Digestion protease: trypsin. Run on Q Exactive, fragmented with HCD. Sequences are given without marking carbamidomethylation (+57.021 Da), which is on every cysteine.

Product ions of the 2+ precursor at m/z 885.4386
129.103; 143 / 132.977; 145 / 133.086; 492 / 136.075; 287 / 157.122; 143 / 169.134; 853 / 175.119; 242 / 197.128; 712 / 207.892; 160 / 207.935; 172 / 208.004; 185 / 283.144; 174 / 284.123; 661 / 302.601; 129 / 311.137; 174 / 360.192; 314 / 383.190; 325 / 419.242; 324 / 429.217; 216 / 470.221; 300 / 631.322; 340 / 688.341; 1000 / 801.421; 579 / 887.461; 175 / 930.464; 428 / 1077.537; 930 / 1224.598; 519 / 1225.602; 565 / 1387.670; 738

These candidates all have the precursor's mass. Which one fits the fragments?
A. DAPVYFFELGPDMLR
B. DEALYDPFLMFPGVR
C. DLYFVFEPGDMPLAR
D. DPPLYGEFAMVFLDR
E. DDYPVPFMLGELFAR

Option A. For the b and y ions, the match counts are 11 for A, 1 for B, 1 for C, 1 for D and 1 for E.

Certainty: probable
What each peak is: immonium Y = 136.075, PV-CO internal = 169.134, y1 = 175.119, PV internal = 197.128, YF-CO internal = 283.144, b3 = 284.123, YF internal = 311.137, PVY internal = 360.192, b4 = 383.190, y3 = 419.242, y5 = 631.322, y6 = 688.341, y7 = 801.421, y8 = 930.464, y9 = 1077.537, y10 = 1224.598, y10 iso1 = 1225.602, y11 = 1387.670